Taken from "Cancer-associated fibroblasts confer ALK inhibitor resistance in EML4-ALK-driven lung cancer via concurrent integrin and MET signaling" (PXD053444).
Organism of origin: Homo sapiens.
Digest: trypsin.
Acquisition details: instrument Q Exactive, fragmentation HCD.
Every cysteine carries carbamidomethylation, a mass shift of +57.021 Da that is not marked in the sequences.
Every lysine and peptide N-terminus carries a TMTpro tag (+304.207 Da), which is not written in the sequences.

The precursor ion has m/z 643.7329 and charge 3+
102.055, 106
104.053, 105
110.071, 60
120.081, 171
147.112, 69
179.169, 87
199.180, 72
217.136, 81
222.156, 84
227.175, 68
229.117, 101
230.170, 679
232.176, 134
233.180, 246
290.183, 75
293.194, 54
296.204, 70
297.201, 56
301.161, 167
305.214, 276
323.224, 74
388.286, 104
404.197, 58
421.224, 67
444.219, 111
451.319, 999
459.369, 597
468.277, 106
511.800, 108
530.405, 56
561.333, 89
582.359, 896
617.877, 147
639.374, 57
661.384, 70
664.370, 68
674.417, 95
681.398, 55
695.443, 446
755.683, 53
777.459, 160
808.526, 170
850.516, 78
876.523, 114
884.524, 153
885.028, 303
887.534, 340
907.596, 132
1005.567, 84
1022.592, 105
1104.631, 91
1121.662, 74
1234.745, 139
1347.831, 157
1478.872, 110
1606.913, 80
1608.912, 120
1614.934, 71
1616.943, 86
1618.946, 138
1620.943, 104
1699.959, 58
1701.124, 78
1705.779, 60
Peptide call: YGRIVEVLLMK, almost certain, 99%
Modified residues: only the fixed ones; Elemental formula: C77[13C]14H155N17[15N]4O21S; Error: -0.5 ppm; Matched intensity: 51%; Backbone bonds with an ion: 7 of 10
Peak assignments:
y1+: 451.319
y2+: 582.359
y3+: 695.443
cleaved tag: 305.214
y4+: 808.526
b4-NH3+: 777.459
b9+: 1347.831
b8++: 617.877
b8+: 1234.745
y5+: 907.596
b5-NH3+: 876.523
b10+: 1478.872
b6++: 511.800
immonium E: 102.055
b1+: 468.277
b6+: 1022.592
immonium M: 104.053
internal VE: 229.117
b9++: 674.417
b7-NH3+: 1104.631
b7++: 561.333
b6-NH3+: 1005.567
b7+: 1121.662
internal LL-CO: 199.180
internal LL: 227.175
b3-NH3+: 664.370
b3+: 681.398